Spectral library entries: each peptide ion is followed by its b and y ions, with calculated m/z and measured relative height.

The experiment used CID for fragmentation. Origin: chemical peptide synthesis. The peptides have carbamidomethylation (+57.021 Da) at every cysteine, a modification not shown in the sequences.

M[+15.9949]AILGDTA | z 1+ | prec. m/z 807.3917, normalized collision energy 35
332.164,440 "b3"
445.248,410 "b4"
476.235,559 "y5"
502.269,150 "b5"
589.319,320 "y6"
617.296,689 "b6"
660.356,20 "y7"
718.344,999 "b7"

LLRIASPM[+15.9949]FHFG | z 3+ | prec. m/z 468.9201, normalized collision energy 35
223.108,100 "y2"
227.175,140 "b2"
284.202,60 "b5(2+)"
327.719,120 "b6(2+)"
360.167,40 "y3"
376.165,999 "y6(2+)"
383.277,100 "b3"
419.681,120 "y7(2+)"
449.763,60 "b8(2+)"
455.200,40 "y8(2+)"
496.361,40 "b4"
507.235,360 "y4"
567.398,100 "b5"
589.792,280 "y10(2+)"
591.826,40 "b10(2+)"
646.334,140 "y11(2+)"
654.430,559 "b6"
751.482,160 "b7"
838.355,60 "y7"

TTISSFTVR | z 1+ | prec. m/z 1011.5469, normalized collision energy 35
316.187,76 "b3"
375.235,329 "y3"
403.219,76 "b4"
490.251,114 "b5"
522.303,860 "y4"
609.336,999 "y5"
637.319,228 "b6"
696.367,734 "y6"
738.367,253 "b7"
809.452,835 "y7"
837.435,240 "b8"
910.499,569 "y8"

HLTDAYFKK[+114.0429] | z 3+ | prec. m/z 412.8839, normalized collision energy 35
251.150,110 "b2"
261.156,90 "y1"
268.663,130 "y3(2+)"
269.635,40 "b5(2+)"
350.195,260 "y4(2+)"
351.166,120 "b6(2+)"
352.198,20 "b3"
385.713,160 "y5(2+)"
389.251,170 "y2"
424.701,40 "b7(2+)"
467.225,370 "b4"
488.748,10 "b8(2+)"
493.751,100 "y7(2+)"
536.319,759 "y3"
538.262,999 "b5"
550.293,40 "y8(2+)"
699.382,90 "y4"
701.325,200 "b6"
770.420,10 "y5"
848.394,30 "b7"
976.489,10 "b8"

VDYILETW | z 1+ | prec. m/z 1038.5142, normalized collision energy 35
378.166,74 "b3"
491.250,173 "b4"
548.271,111 "y4"
604.334,296 "b5"
661.356,37 "y5"
733.377,728 "b6"
824.419,86 "y6"
834.424,999 "b7"

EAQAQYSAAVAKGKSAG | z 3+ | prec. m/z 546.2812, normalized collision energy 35
201.087,10 "b2"
309.682,20 "y7(2+)"
329.146,20 "b3"
359.216,30 "y8(2+)"
394.735,20 "y9(2+)"
400.183,20 "b4"
419.225,20 "y5"
430.253,80 "y10(2+)"
473.769,639 "y11(2+)"
528.241,50 "b5"
555.301,999 "y12(2+)"
618.357,40 "y7"
619.330,849 "y13(2+)"
638.320,20 "b13(2+)"
654.849,579 "y14(2+)"
691.305,10 "b6"
702.367,10 "b14(2+)"
717.425,20 "y8"
718.878,180 "y15(2+)"
778.337,20 "b7"

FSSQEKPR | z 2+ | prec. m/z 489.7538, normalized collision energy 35
175.119,170 "y1"
235.108,250 "b2"
265.158,10 "y4(2+)"
272.172,729 "y2"
322.140,30 "b3"
329.188,160 "y5(2+)"
354.172,40 "b6(2+)"
372.704,999 "y6(2+)"
400.267,719 "y3"
402.698,90 "b7(2+)"
416.220,789 "y7(2+)"
450.198,360 "b4"
529.309,549 "y4"
579.241,270 "b5"
657.368,330 "y5"
707.336,140 "b6"
744.400,579 "y6"
804.389,210 "b7"
831.432,180 "y7"

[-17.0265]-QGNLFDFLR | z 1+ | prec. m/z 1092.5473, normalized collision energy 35
396.188,220 "b4"
435.271,999 "y3"
543.256,200 "b5"
550.298,70 "y4"
658.283,280 "b6"
697.367,30 "y5"
805.352,50 "b7"
810.451,80 "y6"
918.436,20 "b8"
924.494,60 "y7"

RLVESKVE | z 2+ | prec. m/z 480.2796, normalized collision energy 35
148.060,50 "y1"
247.129,160 "y2"
270.192,40 "b2"
357.219,40 "b6(2+)"
369.261,50 "b3"
375.224,20 "y3"
406.753,999 "b7(2+)"
462.256,110 "y4"
498.303,230 "b4"
585.336,140 "b5"
690.367,20 "y6"
713.430,519 "b6"
812.499,60 "b7"

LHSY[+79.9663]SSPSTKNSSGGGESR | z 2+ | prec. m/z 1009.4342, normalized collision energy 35
338.182,50 "b3"
391.194,10 "y3"
425.686,20 "y9(2+)"
448.215,40 "y4"
505.237,50 "y5"
562.258,180 "y6"
581.212,70 "b4"
632.300,70 "y13(2+)"
649.290,190 "y7"
668.244,40 "b5"
675.816,130 "y14(2+)"
685.293,20 "b12(2+)"
719.332,90 "y15(2+)"
736.322,330 "y8"
755.276,220 "b6"
840.847,60 "y16(2+)"
850.365,490 "y9"
852.329,40 "b7"
884.363,999 "y17(2+)"
922.378,30 "b18(2+)"
939.361,30 "b8"
952.892,290 "y18(2+)"
978.460,290 "y10"
1040.408,30 "b9"
1079.508,100 "y11"
1166.540,70 "y12"
1168.503,290 "b10"
1263.592,839 "y13"
1350.624,230 "y14"
1369.578,20 "b12"
1437.656,150 "y15"
1456.610,50 "b13"
1513.632,50 "b14"
1570.653,40 "b15"
1627.675,20 "b16"
1680.686,50 "y16"
1756.717,120 "b17"
1767.718,120 "y17"
1843.749,20 "b18"

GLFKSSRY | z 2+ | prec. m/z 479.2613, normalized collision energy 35
171.113,40 "b2"
182.081,100 "y1"
318.181,70 "b3"
320.674,120 "y5(2+)"
338.182,20 "y2"
388.724,330 "b7(2+)"
394.208,839 "y6(2+)"
425.214,140 "y3"
446.276,40 "b4"
450.751,70 "y7(2+)"
512.246,999 "y4"
533.308,30 "b5"
640.341,400 "y5"
776.441,80 "b7"
787.410,200 "y6"

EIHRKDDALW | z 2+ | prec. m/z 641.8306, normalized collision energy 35
205.097,91 "y1"
318.181,114 "y2"
380.193,68 "b3"
389.218,23 "y3"
447.725,45 "b7(2+)"
483.244,68 "b8(2+)"
504.245,45 "y4"
520.767,227 "y8(2+)"
536.294,68 "b4"
539.786,999 "b9(2+)"
577.309,182 "y9(2+)"
619.272,182 "y5"
664.389,68 "b5"
747.367,68 "y6"
779.416,114 "b6"
894.443,227 "b7"
903.468,45 "y7"
965.480,159 "b8"
1040.527,23 "y8"
1078.564,91 "b9"

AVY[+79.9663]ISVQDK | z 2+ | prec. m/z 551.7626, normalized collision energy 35
171.113,70 "b2"
262.140,40 "y2"
390.198,80 "y3"
414.142,410 "b3"
466.710,10 "y7(2+)"
489.267,90 "y4"
516.244,130 "y8(2+)"
527.227,170 "b4"
576.299,360 "y5"
614.259,50 "b5"
689.383,410 "y6"
713.327,20 "b6"
841.386,40 "b7"
932.412,999 "y7"
956.412,30 "b8"